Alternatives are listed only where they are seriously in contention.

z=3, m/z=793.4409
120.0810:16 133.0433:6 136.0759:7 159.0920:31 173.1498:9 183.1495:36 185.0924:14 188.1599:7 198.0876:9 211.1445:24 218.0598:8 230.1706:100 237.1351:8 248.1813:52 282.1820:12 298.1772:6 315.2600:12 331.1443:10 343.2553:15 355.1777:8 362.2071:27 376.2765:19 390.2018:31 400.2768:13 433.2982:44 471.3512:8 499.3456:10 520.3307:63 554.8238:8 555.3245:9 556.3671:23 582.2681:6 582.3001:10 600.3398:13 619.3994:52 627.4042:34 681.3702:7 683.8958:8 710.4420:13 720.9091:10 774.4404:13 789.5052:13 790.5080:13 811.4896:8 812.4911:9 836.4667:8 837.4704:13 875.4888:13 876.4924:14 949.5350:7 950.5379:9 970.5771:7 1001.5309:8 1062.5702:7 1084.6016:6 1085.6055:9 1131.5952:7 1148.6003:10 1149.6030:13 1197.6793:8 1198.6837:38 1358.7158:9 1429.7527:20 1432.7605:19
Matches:
- [TMT6plex]-IGVGAM[Oxidation]TWSPLAC[Carbamidomethyl]GIVSGK[TMT6plex] [0.99]
Chemical formula: C100[13C]8H178N24[15N]2O29S2
Calculated monoisotopic mass: 2377.2904 Da
Share of listed intensity explained: 54%
Cleavages seen: 14 of 18
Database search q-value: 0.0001
Protein match: Voltage-gated potassium channel subunit beta-2 (Kcnab2, P62482)
Measured neutral mass: 2377.301 Da
Annotated peaks:
* 230.1706 = tag ion
* 520.3307 = y(3)
* 619.3994 = y(4)
* 433.2982 = y(2)
* 627.4042 = b(5)
* 159.0920 = Imm-W
* 556.3671 = b(4)
* 376.2765 = y(1)
* 343.2553 = b(1)
* 876.4924 = b(7) iso1
* 875.4888 = b(7)
* 1149.6030 = b(9) iso1
* 710.4420 = b(6)-64
* 774.4404 = b(6)
* 789.5052 = y(6)
* 400.2768 = b(2)
* 282.1820 = PLA internal
* 315.2600 = a(1)
* 499.3456 = b(3)
* 1148.6003 = b(9)
* 331.1443 = C[Carbamidomethyl]GI internal
* 1085.6055 = b(9)-64 iso1
* 811.4896 = b(7)-64
* 471.3512 = a(3)
* 949.5350 = y(7)
* 1084.6016 = b(9)-64
* 298.1772 = SPL internal
* 133.0433 = Imm-C(cam)

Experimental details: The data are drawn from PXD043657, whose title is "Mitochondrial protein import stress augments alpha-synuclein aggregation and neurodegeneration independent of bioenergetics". Taxonomy: Mus musculus. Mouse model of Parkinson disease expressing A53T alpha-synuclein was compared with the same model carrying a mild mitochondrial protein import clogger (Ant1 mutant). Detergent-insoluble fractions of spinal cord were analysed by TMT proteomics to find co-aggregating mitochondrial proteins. Proteins were subjected to digestion with trypsin. The instrument in this experiment was Orbitrap Fusion Lumos.